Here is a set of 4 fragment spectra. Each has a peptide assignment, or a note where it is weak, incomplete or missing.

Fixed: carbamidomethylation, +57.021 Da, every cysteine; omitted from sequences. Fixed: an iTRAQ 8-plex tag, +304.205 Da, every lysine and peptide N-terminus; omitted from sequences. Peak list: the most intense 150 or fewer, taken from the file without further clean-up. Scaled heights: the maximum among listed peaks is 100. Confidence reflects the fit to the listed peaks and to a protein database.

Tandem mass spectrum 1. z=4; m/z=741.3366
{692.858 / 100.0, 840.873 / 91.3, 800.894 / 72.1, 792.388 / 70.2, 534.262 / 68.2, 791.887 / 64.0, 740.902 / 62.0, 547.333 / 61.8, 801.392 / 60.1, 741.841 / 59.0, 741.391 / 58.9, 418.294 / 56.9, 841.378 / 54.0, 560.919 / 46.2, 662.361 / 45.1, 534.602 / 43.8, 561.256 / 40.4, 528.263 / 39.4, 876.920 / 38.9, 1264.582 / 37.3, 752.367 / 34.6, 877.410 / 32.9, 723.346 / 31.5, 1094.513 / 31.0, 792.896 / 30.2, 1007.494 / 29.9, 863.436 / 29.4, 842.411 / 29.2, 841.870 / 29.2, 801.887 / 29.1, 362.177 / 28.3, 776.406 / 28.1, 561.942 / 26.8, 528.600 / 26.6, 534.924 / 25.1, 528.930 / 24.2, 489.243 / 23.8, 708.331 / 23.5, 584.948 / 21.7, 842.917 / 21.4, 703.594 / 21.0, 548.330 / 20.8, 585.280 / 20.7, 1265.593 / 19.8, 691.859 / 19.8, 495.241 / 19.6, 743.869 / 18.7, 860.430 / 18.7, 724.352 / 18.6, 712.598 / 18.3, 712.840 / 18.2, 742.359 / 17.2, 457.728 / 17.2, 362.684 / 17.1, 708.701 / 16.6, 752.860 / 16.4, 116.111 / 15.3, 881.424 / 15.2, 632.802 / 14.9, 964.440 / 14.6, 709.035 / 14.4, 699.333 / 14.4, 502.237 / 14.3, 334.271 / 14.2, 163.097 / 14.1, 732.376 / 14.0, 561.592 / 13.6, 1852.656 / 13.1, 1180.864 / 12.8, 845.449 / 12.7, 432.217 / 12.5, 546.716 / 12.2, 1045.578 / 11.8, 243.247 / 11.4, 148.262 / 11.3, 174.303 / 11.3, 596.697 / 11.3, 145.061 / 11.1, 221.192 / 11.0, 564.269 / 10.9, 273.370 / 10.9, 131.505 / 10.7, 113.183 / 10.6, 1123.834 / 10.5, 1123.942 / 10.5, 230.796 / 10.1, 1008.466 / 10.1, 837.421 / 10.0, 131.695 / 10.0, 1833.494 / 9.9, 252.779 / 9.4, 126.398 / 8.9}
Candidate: none found

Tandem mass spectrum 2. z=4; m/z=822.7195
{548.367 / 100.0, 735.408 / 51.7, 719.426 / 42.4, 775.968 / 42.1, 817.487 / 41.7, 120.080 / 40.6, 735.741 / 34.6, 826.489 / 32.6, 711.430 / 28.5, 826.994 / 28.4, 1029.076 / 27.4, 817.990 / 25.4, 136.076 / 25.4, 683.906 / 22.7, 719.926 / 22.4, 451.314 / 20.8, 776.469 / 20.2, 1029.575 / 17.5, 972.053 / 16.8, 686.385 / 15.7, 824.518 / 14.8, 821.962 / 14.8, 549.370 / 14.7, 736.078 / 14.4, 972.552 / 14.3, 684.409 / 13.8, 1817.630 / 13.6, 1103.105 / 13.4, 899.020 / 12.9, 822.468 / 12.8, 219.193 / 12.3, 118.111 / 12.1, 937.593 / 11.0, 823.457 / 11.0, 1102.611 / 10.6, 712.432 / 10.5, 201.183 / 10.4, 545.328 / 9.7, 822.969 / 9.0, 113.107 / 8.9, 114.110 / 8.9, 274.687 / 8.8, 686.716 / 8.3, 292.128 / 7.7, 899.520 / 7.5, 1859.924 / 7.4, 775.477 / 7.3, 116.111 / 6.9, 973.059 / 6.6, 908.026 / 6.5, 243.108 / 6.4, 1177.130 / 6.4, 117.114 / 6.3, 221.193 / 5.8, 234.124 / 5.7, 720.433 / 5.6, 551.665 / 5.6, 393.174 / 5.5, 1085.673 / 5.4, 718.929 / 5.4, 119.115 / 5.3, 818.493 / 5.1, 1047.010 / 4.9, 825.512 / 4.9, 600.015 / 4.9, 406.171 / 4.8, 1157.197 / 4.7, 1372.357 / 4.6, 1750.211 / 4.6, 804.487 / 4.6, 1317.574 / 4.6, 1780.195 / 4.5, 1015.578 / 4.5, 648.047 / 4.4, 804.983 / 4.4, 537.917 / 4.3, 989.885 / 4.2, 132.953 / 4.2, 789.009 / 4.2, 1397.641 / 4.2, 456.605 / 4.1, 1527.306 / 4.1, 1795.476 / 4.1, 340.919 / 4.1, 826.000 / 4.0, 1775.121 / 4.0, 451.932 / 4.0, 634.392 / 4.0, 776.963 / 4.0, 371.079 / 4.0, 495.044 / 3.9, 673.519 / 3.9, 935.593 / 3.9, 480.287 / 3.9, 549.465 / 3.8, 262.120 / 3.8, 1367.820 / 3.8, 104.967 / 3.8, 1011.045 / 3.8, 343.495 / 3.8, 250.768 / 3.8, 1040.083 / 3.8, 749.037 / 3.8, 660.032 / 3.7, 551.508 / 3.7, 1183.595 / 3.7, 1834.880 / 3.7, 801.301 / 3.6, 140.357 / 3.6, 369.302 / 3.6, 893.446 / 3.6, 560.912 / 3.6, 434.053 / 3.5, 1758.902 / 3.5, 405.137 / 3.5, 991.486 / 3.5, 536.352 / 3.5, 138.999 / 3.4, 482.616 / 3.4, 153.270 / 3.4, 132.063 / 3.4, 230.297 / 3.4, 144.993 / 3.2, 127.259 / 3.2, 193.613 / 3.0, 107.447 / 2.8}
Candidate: QKTETVAAITYQNFFLLYPK
Assignment confidence: very strong
Precursor mass error: -7.4 ppm
Stretches of unproven order: Q1-A7
Interpreted peaks: y2+ 548.367; b8++ 719.426; b9++ 775.968; b10-H2O++ 817.487; b10++ 826.489; y3+ 711.430; b10++ iso1 826.994; b13++ 1029.076; b10-H2O++ iso1 817.990; immonium Y 136.076; b7++ 683.906; b8++ iso1 719.926; y1+ 451.314; b9++ iso1 776.469; b13++ iso1 1029.575; b12++ 972.053; y4+ 824.518; y2+ iso1 549.370; b12++ iso1 972.552; b7++ iso1 684.409; b14++ iso1 1103.105; b11-H2O++ 899.020; tag reporter 118.111; y5+ 937.593; b14++ 1102.611; y3+ iso1 712.432; tag reporter 113.107; tag reporter 114.110; y2++ 274.687; internal YQ 292.128; b11-H2O++ iso1 899.520; tag reporter 116.111; b12++ iso2 973.059; b11++ 908.026; internal QN 243.108; tag reporter 117.114; internal NF-CO 234.124; b8++ iso2 720.433; internal TYQ 393.174; tag reporter 119.115; b10-H2O++ iso2 818.493; y4+ iso1 825.512; internal YQN 406.171; b9++ iso2 776.963; internal NF 262.120

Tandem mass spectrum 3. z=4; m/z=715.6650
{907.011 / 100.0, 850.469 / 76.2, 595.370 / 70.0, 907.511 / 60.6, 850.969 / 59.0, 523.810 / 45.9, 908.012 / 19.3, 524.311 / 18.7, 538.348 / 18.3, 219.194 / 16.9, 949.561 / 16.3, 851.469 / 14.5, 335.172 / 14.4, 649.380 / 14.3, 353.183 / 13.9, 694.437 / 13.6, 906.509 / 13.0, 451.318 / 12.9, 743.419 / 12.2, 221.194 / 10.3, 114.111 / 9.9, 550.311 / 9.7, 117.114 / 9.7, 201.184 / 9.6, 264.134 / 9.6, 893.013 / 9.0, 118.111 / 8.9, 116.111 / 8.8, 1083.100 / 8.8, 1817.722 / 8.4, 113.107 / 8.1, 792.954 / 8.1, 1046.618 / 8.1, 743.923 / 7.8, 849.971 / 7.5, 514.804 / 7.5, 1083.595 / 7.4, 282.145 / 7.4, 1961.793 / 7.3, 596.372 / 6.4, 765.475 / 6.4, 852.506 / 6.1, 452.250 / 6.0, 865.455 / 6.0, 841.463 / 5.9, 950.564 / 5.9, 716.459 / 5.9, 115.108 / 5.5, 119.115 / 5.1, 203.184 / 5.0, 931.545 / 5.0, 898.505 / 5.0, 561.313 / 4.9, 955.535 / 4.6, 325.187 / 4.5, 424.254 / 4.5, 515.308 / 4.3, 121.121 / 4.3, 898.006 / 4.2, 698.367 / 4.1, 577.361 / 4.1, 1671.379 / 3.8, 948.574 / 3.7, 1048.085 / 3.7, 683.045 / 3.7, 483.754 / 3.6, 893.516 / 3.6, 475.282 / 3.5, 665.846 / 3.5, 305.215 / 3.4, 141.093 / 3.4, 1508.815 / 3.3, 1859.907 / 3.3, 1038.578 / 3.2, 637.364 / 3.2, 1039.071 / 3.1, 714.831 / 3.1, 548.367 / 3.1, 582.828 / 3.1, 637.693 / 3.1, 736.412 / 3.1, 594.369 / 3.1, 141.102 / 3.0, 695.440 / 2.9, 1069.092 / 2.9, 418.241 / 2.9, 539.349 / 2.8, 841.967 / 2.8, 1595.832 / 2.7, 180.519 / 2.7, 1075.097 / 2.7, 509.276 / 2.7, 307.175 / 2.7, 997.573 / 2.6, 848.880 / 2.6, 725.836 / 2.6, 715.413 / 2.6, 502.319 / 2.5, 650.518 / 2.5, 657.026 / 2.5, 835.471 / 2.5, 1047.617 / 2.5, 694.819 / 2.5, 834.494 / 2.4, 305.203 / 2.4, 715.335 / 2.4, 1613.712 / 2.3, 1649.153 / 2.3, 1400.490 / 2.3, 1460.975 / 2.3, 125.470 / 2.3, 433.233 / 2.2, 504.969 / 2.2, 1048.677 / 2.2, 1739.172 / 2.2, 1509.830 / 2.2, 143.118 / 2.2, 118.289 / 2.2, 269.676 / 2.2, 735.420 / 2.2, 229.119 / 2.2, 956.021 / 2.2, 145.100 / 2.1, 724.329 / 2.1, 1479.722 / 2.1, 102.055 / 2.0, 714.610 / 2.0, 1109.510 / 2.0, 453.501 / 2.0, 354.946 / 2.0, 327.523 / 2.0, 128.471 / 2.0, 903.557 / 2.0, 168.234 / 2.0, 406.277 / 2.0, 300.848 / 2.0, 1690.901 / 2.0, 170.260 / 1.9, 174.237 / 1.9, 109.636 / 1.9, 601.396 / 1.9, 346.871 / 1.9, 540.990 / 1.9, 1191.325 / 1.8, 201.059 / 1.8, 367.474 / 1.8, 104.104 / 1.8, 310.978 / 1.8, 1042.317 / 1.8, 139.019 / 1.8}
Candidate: SSAVSETSKVDLPPSAVGSK as its M+1 isotope
Assignment confidence: very strong
Stretches of unproven order: S1-A3, T7-S8
Interpreted peaks: b12++ 907.011; b11++ 850.469; y3+ 595.370; b12++ iso1 907.511; b11++ iso1 850.969; y8++ 523.810; b12++ iso2 908.012; y8++ iso1 524.311; y2+ 538.348; y7+ 949.561; b11++ iso2 851.469; b4+ 649.380; internal PPSA 353.183; y4+ 694.437; y1+ 451.318; b9++ 743.419; tag reporter 114.111; b3+ 550.311; tag reporter 117.114; internal PPS-H2O 264.134; tag reporter 118.111; tag reporter 116.111; b16++ 1083.100; tag reporter 113.107; b10++ 792.954; y8+ 1046.618; b9++ iso1 743.923; y8-H2O++ 514.804; b16++ iso1 1083.595; internal PPS 282.145; y3+ iso1 596.372; y5+ 765.475; y6+ 852.506; internal PPSAV 452.250; b6+ 865.455; b11-H2O++ 841.463; y7+ iso1 950.564; tag reporter 115.108; tag reporter 119.115; y7-H2O+ 931.545; b12-H2O++ iso1 898.505; b13++ 955.535; y8-H2O++ iso1 515.308; tag reporter 121.121; b12-H2O++ 898.006; y3-H2O+ 577.361; y7++ 475.282; cleaved tag 305.215; b15-H2O++ 1038.578; b15-H2O++ iso1 1039.071; b5+ 736.412; y4+ iso1 695.440; y6-NH3++ 418.241; y2+ iso1 539.349; b11-H2O++ iso1 841.967; internal PPSAVG 509.276; precursor++++ 715.413; y6-NH3+ 835.471; y8+ iso1 1047.617; y6-H2O+ 834.494; y2++ 269.676; internal DL 229.119; b13++ iso1 956.021; immonium E 102.055; y12++ 903.557

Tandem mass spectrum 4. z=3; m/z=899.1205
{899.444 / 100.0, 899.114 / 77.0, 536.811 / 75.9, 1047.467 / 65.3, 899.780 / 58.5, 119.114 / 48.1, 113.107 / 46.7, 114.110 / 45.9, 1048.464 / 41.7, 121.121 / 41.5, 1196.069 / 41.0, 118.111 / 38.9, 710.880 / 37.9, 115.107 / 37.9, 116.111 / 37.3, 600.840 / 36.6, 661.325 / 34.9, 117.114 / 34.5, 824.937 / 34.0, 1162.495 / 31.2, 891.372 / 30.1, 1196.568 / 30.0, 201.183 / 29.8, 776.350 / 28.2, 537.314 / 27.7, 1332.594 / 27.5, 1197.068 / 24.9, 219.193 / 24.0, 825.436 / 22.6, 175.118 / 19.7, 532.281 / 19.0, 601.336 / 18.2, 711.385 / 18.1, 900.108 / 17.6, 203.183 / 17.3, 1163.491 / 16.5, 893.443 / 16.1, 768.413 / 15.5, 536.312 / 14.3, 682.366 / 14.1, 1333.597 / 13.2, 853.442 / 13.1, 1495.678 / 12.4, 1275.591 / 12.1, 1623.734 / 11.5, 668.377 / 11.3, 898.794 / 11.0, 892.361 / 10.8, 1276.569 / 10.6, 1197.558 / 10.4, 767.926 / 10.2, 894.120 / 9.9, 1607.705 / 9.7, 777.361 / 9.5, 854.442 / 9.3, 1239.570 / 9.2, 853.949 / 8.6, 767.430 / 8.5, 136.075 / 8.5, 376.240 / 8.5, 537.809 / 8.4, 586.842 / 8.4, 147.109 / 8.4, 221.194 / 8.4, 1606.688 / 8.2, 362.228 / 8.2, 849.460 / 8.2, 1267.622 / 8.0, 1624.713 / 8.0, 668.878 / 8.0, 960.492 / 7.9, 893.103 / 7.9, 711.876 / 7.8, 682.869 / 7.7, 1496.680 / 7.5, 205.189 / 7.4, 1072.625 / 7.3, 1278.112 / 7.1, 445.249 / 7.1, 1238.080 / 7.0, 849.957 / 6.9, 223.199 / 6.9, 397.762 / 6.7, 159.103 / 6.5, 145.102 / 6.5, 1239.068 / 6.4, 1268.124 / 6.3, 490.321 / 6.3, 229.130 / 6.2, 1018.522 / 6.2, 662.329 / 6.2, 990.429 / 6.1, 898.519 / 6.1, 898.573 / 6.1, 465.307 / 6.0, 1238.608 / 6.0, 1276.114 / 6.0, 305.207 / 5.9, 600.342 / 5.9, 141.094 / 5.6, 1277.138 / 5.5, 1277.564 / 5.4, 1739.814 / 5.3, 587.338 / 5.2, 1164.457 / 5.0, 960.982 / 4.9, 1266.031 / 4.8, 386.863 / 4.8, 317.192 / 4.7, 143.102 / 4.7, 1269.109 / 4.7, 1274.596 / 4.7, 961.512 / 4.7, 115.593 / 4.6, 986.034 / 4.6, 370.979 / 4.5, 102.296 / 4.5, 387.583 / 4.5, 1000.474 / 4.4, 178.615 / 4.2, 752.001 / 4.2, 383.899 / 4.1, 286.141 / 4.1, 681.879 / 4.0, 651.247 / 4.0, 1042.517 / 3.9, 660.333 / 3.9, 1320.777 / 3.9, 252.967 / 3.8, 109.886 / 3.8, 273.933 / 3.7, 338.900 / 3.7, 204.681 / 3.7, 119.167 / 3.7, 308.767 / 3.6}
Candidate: GKYDQYGLDGVDDESGAAAR
Assignment confidence: very strong
Precursor mass error: +1.9 ppm
Stretches of unproven order: Y3-D4, G16-A17
Interpreted peaks: precursor+++ iso1 899.444; precursor+++ 899.114; b4++ 536.811; y11+ 1047.467; precursor+++ iso2 899.780; tag reporter 119.114; tag reporter 113.107; tag reporter 114.110; y11+ iso1 1048.464; tag reporter 121.121; tag reporter 118.111; b7++ 710.880; tag reporter 115.107; tag reporter 116.111; b5++ 600.840; y7+ 661.325; tag reporter 117.114; b9++ 824.937; y12+ 1162.495; y9+ 891.372; y8+ 776.350; b4++ iso1 537.314; y14+ 1332.594; b9++ iso1 825.436; y1+ 175.118; y6+ 532.281; b5++ iso1 601.336; internal KYD 711.385; precursor+++ iso3 900.108; y12+ iso1 1163.491; precursor-NH3+++ 893.443; b6++ 682.366; y14+ iso1 1333.597; b10++ 853.442; y15+ 1495.678; y13+ 1275.591; y16+ 1623.734; y9+ iso1 892.361; b8++ iso1 767.926; y16-NH3+ iso1 1607.705; y8+ iso1 777.361; b10++ iso2 854.442; b10++ iso1 853.949; b8++ 767.430; immonium Y 136.075; b4++ iso2 537.809; y16-NH3+ 1606.688; b1+ 362.228; y16+ iso1 1624.713; b12++ 960.492; precursor-H2O+++ 893.103; b6++ iso1 682.869; y15+ iso1 1496.680; b4+ 1072.625; y5+ 445.249; b2++ 397.762; y3++ 159.103; y2-NH3+ 229.130; y7+ iso1 662.329; y10+ 990.429; cleaved tag 305.207; b12++ iso1 960.982; y3+ 317.192; internal GLD 286.141

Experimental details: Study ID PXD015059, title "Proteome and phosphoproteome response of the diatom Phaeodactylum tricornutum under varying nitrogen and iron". The sample under study is from Phaeodactylum tricornutum. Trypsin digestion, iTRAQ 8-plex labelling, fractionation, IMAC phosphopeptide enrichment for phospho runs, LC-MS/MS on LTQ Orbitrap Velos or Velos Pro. The mass spectrometer was LTQ Orbitrap Velos.